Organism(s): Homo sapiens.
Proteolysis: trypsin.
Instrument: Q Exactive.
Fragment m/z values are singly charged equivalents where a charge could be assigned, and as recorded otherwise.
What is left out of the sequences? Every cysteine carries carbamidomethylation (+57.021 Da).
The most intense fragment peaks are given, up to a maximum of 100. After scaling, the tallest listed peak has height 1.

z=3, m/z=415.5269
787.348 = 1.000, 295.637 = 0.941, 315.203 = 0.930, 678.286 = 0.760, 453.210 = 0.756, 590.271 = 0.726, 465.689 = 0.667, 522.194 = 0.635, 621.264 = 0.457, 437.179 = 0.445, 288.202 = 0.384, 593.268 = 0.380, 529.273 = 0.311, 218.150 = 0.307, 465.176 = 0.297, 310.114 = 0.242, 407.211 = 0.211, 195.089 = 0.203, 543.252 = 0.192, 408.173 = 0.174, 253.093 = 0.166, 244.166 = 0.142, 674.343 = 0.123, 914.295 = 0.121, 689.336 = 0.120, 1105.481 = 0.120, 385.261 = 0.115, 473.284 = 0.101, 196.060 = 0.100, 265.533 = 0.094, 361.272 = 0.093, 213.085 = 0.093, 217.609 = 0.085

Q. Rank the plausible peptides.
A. [Gln->pyro-Glu]-QDTHGVGHDPAK
Probability: 99%

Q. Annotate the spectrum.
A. 315.20 -> y3 | 678.29 -> b7 | 465.69 -> b9²⁺ | 522.19 -> b5 | 621.26 -> b6 | 437.18 -> a4 | 593.27 -> a6 | 218.15 -> y2 | 465.18 -> b4 | 310.11 -> int GHD | 408.17 -> b8²⁺

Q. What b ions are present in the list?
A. b4, b5, b6, b7, b8 and b9.